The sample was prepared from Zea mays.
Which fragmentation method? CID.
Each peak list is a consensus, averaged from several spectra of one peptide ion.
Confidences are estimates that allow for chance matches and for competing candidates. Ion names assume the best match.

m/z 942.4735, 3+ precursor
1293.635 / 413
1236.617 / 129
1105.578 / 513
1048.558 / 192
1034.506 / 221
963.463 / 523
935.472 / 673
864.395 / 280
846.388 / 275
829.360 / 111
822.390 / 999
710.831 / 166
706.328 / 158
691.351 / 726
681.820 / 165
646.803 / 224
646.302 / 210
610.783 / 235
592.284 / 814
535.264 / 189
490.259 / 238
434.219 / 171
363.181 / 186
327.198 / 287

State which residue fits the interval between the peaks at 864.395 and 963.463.
The step is 99.068; valine (V) has residue mass 99.068 and matches it.

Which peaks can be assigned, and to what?
* 363.181 = y3 +SEK
* 434.219 = y4 +A
* 535.264 = y5 +T
* 592.284 = y6 +G
* 691.351 = y7 +V
* 822.390 = y8 +M
* 935.472 = y9 +L
* 1048.558 = y10 +L
* 1105.578 = y11 +G
* 1236.617 = y12 +M
* 1293.635 = y13 +G
* 327.198 = b3 +NVL
* 490.259 = b4 +Y
* 706.328 = b6 +TD
* 864.395 = b8 +SA
* 963.463 = b9 +V
* 1034.506 = b10 +A
* 846.388 = b8-H2O

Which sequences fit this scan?
NVLYTDSAVAGEAAGIGMGLLMVGTASEK
Confidence: 99%

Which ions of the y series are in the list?
y3, y4, y5, y6, y7, y8, y9, y10, y11, y12 and y13.

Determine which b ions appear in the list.
b3, b4, b6, b8, b9 and b10.

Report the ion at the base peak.
m/z 822.390 is due to y8, that is, the last 8 residues (MVGTASEK), charge 1+.